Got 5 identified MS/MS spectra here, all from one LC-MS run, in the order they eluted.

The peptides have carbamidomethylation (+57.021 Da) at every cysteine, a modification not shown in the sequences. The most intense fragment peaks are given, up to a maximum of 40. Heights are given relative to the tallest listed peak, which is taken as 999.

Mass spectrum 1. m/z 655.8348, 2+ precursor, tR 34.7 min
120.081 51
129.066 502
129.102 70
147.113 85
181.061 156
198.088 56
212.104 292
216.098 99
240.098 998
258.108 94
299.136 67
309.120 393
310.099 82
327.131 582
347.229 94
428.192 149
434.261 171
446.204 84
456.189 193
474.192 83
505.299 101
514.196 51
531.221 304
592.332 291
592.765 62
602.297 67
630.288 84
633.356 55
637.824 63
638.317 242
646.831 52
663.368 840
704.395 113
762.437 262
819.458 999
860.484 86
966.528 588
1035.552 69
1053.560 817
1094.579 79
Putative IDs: {"(ac)-SQSFGVASASSIK": "almost certain, 99%"}
Ions assigned:
F immonium	120.081
y1-H2O+	129.102
y1+	147.113
int QS-H2O	198.088
int QS	216.098
b2-H2O+	240.098
b2+	258.108
b3-H2O+	327.131
y3+	347.229
y4+	434.261
y5+	505.299
b5-H2O+	531.221
y6+	592.332
b6-H2O+	630.288
prec-H2O++	646.831
y7+	663.368
y8+	762.437
y9+	819.458
y10+	966.528
y11-H2O+	1035.552
y11+	1053.560

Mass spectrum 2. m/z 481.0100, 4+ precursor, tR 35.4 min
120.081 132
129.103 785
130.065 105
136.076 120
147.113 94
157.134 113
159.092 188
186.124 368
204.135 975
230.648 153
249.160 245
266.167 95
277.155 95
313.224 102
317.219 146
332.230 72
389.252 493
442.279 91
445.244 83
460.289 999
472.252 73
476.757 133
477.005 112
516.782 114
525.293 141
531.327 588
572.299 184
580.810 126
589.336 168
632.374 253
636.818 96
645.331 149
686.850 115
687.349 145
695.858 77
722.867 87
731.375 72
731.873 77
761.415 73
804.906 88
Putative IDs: {"KALFEKWEQETAAGKGK": "almost certain, 99%"}
Ions assigned:
F immonium	120.081
y1-H2O+	129.103
y1+	147.113
W immonium	159.092
y2-H2O+	186.124
y2+	204.135
b4++	230.648
y6++	266.167
b3+	313.224
y3+	332.230
y4+	389.252
b4-H2O+	442.279
y9++	445.244
b4+	460.289
prec-NH3++++	476.757
prec-NH3++++ isotope	477.005
b8++	516.782
y6+	531.327
b9++	580.810
b5+	589.336
y7+	632.374
b10-NH3++	636.818
b10++	645.331
b11-H2O++	686.850
b11-NH3++	687.349
b11++	695.858
b12-NH3++	722.867
b12++	731.375
b12++ isotope	731.873
y8+	761.415
y14++	804.906

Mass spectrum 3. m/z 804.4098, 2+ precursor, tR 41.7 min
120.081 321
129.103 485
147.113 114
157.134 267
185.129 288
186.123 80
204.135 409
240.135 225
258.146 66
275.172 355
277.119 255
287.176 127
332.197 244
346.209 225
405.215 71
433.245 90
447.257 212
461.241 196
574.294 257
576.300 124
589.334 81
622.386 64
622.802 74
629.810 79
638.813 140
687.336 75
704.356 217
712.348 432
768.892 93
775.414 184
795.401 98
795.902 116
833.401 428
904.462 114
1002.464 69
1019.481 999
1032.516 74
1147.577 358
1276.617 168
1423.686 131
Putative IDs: {"ALFEKWEQETAAGK": "almost certain, 99%"}
Ions assigned:
F immonium	120.081
y1-H2O+	129.103
y1+	147.113
a2+	157.134
b2+	185.129
y2-H2O+	186.123
y2+	204.135
y3-NH3+	258.146
y3+	275.172
int FE	277.119
b3+	332.197
y4+	346.209
int FEK	405.215
a4+	433.245
y5+	447.257
b4+	461.241
y10++	574.294
y6+	576.300
b5+	589.334
b10-H2O++	622.802
y11-H2O++	629.810
y11++	638.813
y7-NH3+	687.336
y7+	704.356
y12++	712.348
y13++	768.892
b6+	775.414
prec-H2O++	795.401
prec-NH3++	795.902
y8+	833.401
b7+	904.462
y9+	1019.481
b8+	1032.516
y10+	1147.577
y11+	1276.617
y12+	1423.686

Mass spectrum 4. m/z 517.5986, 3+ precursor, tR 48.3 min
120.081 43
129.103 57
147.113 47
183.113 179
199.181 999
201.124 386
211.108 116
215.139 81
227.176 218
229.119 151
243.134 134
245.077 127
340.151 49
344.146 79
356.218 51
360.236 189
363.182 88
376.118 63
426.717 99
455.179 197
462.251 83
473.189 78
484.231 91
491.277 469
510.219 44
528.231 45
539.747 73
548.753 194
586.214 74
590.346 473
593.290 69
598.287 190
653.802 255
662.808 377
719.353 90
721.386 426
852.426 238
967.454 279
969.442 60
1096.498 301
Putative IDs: {"LIEVEDMMVMGRK": "almost certain, 99%"}
Ions assigned:
y1-H2O+	129.103
y1+	147.113
a2+	199.181
int EV-CO	201.124
int EV-H2O	211.108
int IE-CO	215.139
b2+	227.176
int EV	229.119
int IE	243.134
int ED	245.077
int VED	344.146
b3+	356.218
y3+	360.236
int EDM	376.118
y7++	426.717
int EVED	473.189
y8++	484.231
y4+	491.277
y9-H2O++	539.747
y9++	548.753
y5+	590.346
y10++	598.287
y11-H2O++	653.802
y11++	662.808
y12++	719.353
y6+	721.386
y7+	852.426
y8+	967.454
y9+	1096.498

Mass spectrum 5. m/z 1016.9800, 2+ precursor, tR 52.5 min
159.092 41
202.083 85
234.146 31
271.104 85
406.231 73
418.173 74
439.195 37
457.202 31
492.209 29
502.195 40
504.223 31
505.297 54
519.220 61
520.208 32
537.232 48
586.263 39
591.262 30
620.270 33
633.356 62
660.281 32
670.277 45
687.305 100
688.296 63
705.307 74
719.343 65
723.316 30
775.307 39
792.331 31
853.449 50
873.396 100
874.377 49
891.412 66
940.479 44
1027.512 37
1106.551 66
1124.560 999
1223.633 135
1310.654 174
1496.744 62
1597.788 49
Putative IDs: {"NSSFTWSVPSSGYGAVTASK": "highly likely, 90%"}
Ions assigned:
W immonium	159.092
b2+	202.083
y2+	234.146
b3-H2O+	271.104
y4+	406.231
b4-H2O+	418.173
int PSSGY	492.209
y5+	505.297
b5-H2O+	519.220
b5-NH3+	520.208
b5+	537.232
y7+	633.356
b6-H2O+	705.307
b6+	723.316
b7-H2O+	792.331
y9+	853.449
b8-H2O+	891.412
y10+	940.479
y11+	1027.512
y12-H2O+	1106.551
y12+	1124.560
y13+	1223.633
y14+	1310.654
y15+	1496.744
y16+	1597.788

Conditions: Biological source: Homo sapiens. Protease: trypsin. Ions fragmented via HCD.